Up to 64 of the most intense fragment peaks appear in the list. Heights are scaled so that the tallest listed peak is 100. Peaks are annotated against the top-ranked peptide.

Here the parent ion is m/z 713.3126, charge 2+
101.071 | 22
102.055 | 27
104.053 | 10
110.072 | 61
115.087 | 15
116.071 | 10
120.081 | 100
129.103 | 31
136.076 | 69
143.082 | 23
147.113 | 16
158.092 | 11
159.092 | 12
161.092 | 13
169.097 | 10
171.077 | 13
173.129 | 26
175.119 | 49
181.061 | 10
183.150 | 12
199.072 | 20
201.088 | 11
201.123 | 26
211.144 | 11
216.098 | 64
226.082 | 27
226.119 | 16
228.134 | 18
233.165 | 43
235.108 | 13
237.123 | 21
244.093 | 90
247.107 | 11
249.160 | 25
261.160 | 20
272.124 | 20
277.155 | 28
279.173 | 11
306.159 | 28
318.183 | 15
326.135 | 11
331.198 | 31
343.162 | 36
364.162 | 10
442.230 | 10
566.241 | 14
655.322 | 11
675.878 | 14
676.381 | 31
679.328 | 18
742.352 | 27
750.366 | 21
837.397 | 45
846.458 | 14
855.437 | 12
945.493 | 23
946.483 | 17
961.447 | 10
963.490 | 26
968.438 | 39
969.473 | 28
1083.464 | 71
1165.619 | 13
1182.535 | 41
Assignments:
  175.119 y1 +R
  306.159 y2 +M
  566.241 y4 +ME
  679.328 y5 +L
  750.366 y6 +A
  837.397 y7 +S
  968.438 y8 +M
  1083.464 y9 +D
  1182.535 y10 +V
  244.093 b2 +NE
  343.162 b3 +V
  158.092 y1-NH3
  226.082 b2-H2O
  326.135 b3-NH3
  216.098 a2
  102.055 immonium E
  104.053 immonium M
Peptide: NEVDMSALMEMR
Estimated confidence: very strong, 99%
PTMs: none; Formula: C56H96N16O21S3; Explained intensity: 37%; Bond coverage: 9 of 11; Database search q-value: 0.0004; Species: Saccharomyces cerevisiae; Termini: one end was not made by the enzyme; Order not shown by the fragments: N1-E2, M9-E10

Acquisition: Sample species: Saccharomyces cerevisiae. The sample: material: affinity-purified protein complexes from cell lysate; medium: YPD rich medium; time: grown to OD600 1.0; extract: anti-FLAG or IgG bead affinity purification, on-bead trypsin digest. The digesting enzyme was trypsin. The instrument in this experiment was Q Exactive HF; ions were fragmented by HCD.